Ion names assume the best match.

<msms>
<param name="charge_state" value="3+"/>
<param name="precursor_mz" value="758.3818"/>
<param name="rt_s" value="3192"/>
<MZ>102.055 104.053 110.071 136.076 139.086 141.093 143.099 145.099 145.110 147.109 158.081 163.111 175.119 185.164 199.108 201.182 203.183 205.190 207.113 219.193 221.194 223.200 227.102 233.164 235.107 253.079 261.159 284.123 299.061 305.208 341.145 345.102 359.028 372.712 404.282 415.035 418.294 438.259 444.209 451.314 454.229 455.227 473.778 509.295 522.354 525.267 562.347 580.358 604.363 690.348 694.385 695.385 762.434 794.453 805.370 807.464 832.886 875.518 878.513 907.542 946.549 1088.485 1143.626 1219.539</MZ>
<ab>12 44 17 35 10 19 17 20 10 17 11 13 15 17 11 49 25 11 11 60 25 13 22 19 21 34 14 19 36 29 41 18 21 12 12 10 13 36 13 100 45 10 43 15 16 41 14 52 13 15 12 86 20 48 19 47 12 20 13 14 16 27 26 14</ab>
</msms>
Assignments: 451.314 [y1] | 580.358 [y2] | 695.385 [y3] | 794.453 [y4] | 907.542 [y5] | 235.107 [b2] | 690.348 [b6] | 805.370 [b7] | 1088.485 [b10] | 562.347 [y2-H2O] | 207.113 [a2] | 284.123 [internal PEG] | 102.055 [E immonium] | 104.053 [M immonium] | 136.076 [Y immonium]
Plausible peptides:
1. YALENVDPEGMFLVDEK(itraq8) 99%
PTMs: an iTRAQ 8-plex tag on K17
Mass error: -0.2 ppm
Intensity explained: 33%
Backbone bonds with an ion: 9 of 16
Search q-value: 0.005
Taxon: Penaeus vannamei
Observed mass: 2272.124 Da
Order not fixed by the main ion series: Y1-A2, L3-V6, P8-G10, M11-F12

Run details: The origin of the sample is Penaeus vannamei. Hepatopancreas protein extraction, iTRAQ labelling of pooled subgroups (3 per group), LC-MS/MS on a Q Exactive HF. Recorded for this sample: material: hepatopancreas; treatment: white spot syndrome virus infection; time: 12 h post infection. The protease used was trypsin. Instrument used: Q Exactive HF.